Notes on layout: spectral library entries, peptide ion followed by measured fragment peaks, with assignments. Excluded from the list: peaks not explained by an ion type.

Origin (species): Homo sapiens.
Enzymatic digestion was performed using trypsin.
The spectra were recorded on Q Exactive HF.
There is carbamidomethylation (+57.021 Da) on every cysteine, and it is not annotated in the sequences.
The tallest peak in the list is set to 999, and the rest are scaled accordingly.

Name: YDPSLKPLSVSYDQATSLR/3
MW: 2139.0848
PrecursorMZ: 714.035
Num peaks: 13
175.119 651 y1
251.103 651 a2
279.098 519 b2
375.235 410 y3
476.283 641 y4
547.321 656 y5
658.354 290 y6-NH3
782.922 183 y14^2+
790.408 999 y7
931.508 421 y17^2+
953.474 435 y8
1040.499 696 y9
1436.742 597 y13
Probability: 99%

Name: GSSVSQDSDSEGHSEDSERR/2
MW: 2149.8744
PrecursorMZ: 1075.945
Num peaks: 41
175.119 516 y1
195.088 45 internal GH
214.082 54 b3-H2O
313.151 72 b4-H2O
331.125 37 internal SQD
331.220 367 y2
446.153 44 internal QDSD
529.285 47 y4-H2O
530.272 77 y4-NH3
547.296 775 y4
636.269 36 y11-NH3^2+
644.780 678 y11^2+
661.282 84 b7
662.323 159 y5
702.297 43 y12^2+
737.301 73 y13-NH3^2+
745.810 999 y13^2+
803.323 50 y14^2+
845.326 52 b9-H2O
861.372 64 y7-NH3
863.339 237 b9
878.399 45 y7
910.878 45 y16^2+
1015.457 36 y8
1054.467 58 y9-H2O
1055.454 81 y9-NH3
1066.944 844 parent-H2O^2+
1072.479 232 y9
1079.417 46 b11
1270.548 89 y11-H2O
1271.536 76 y11-NH3
1273.490 77 b13
1288.553 487 y11
1360.525 41 b14
1489.579 98 b15
1586.583 45 b16-H2O
1604.597 442 b16
1802.672 47 b18-H2O
1803.668 57 b18-H2O isotope
1820.677 139 b18
1976.790 146 b19
Probability: 99%

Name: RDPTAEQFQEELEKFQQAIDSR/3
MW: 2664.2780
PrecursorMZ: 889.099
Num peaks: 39
243.134 44 internal EL
258.108 55 internal EQ
262.151 999 y2
272.135 341 b2
276.135 83 internal QF
377.177 125 y3
387.153 37 internal QEE
452.226 37 b4-H2O
470.237 66 b4
473.224 54 b8^2+
490.263 63 y4
541.276 116 b5
546.794 121 y9^2+
561.301 154 y5
601.778 81 b10^2+
666.292 64 b11^2+
667.855 41 y11^2+
670.316 190 b6
689.359 203 y6
798.374 276 b7
817.416 297 y7
883.097 40 parent-H2O^3+
883.430 149 parent-NH3^3+
915.940 40 b15-H2O^2+
924.942 62 b15^2+
945.441 162 b8
964.485 534 y8
989.480 47 y16-H2O^2+
1073.505 132 b9
1092.579 248 y9
1221.624 199 y10
1331.589 234 b11
1334.712 101 y11
1444.670 123 b12
1463.750 73 y12
1545.720 39 a13
1573.711 252 b13
1592.805 67 y13
1701.814 37 b14
Probability: 99%

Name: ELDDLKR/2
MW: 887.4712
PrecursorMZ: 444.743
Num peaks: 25
84.045 177 immonium E-H2O
84.081 139 immonium K-NH3
86.097 682 immonium L/I
88.040 99 immonium D
102.055 217 a1
112.087 47 immonium R-NH3
175.119 483 y1
215.139 722 a2
225.123 221 b2-H2O
231.060 71 internal DD
243.134 70 b2
266.166 158 y4^2+
303.214 252 y2
323.679 226 y5^2+
340.149 96 b3-H2O
380.221 169 y6^2+
416.298 341 y3
435.737 999 parent-H2O^2+
455.176 96 b4-H2O
513.313 28 y4-H2O
531.325 245 y4
628.340 37 y5-H2O
629.331 41 y5-NH3
646.352 719 y5
759.439 50 y6
Probability: 99%